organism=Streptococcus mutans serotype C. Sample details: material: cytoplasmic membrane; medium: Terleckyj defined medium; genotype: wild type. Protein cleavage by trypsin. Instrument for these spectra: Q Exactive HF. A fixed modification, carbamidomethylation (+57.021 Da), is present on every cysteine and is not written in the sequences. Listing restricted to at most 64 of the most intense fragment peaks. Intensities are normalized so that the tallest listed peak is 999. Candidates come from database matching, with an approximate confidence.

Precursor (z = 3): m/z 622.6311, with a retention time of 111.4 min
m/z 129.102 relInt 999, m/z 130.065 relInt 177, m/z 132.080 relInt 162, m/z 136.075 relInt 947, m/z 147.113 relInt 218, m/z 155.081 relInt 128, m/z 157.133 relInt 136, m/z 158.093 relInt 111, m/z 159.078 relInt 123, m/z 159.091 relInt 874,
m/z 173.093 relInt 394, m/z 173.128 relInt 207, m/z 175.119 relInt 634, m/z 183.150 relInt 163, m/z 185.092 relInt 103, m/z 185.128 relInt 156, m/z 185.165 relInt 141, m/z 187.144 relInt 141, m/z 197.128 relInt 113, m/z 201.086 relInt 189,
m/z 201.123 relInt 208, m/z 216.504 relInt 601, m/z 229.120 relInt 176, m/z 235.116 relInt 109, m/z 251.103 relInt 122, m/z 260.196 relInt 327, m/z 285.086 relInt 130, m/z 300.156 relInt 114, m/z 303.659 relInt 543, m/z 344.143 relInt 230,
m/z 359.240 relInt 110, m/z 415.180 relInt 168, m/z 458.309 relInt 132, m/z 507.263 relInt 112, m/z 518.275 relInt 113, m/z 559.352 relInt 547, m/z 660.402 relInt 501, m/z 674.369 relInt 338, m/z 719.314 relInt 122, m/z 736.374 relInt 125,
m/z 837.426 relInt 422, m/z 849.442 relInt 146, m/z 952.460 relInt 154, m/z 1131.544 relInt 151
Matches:
- AELDDLAWDYDAIDIK (0.90)
Mods: none | Chemical formula: C84H124N18O30 | Precursor mass error: -0.9 ppm | Backbone bonds with an ion: 6 of 15 | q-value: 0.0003 | Protein: Arsenate reductase family protein (IGS65_000510, A0AAX1K2Y7) | Protein positions: 18-33 | Taxon: Streptococcus mutans | Residues whose order the peaks leave open: A1-E2, L3-W8, D11-D14
Fragment matches: 129.102 is y1-H2O+, 136.075 is imm(Y), 159.091 is imm(W), 837.426 is y7+, 173.093 is a2+, 674.369 is y6+, 260.196 is y2+, 344.143 is internal-LDD, 147.113 is y1+, 201.086 is b2+, 415.180 is internal-DDLA, 952.460 is y8+, 300.156 is internal-DLA